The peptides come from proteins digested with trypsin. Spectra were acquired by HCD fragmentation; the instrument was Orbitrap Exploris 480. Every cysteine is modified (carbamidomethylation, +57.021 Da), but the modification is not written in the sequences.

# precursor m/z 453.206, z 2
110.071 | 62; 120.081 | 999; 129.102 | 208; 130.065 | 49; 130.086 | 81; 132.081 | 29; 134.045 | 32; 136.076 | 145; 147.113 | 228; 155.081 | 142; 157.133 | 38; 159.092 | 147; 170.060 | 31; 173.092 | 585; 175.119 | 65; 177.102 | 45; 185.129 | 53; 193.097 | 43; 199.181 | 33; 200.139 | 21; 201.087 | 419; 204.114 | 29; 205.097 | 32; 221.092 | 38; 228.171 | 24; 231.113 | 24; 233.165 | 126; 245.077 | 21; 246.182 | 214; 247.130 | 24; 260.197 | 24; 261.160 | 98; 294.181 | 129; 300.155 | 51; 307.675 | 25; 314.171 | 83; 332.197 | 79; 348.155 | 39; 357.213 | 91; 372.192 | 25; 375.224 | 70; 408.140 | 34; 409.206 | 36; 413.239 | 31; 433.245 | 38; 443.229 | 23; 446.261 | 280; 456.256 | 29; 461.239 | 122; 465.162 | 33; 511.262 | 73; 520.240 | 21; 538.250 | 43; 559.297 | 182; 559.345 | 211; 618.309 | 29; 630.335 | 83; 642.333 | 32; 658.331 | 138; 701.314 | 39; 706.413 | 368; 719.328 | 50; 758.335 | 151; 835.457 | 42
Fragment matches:
- y(1) +K, 147.11
- y(2) +F, 294.18
- y(3) +D, 409.21
- y(4) +E, 538.25
- y(5) +Y, 701.31
- y(6) +G, 758.34
- b(2) +FG, 205.10
- y(1)-H2O, 129.10
- y(1)-NH3, 130.09
- y(4)-H2O, 520.24
- a(2), 177.10
- int. YED, 408.14
- int. GYED, 465.16
- imm. F, 120.08
- imm. Y, 136.08
Best hit: FGYEDFK
ID confidence: very strong, 99%
Alternative assignments: none in contention
Modifications: none
Protein match: Carboxynorspermidine decarboxylase (nspC, A0A857DLE0)
Residues: 386-392
Organism: Dehalobacter restrictus
Observed mass: 904.397 Da
Likely interfering peptide: AEFLAEVK, 2+, precursor 453.75. Ions: b(2) 201.09, y(2) 246.18, b(3) 348.16, y(3) 375.22, y(4) 446.26, b(4) 461.24, y(5) 559.35, y(6) 706.41, y(7) 835.46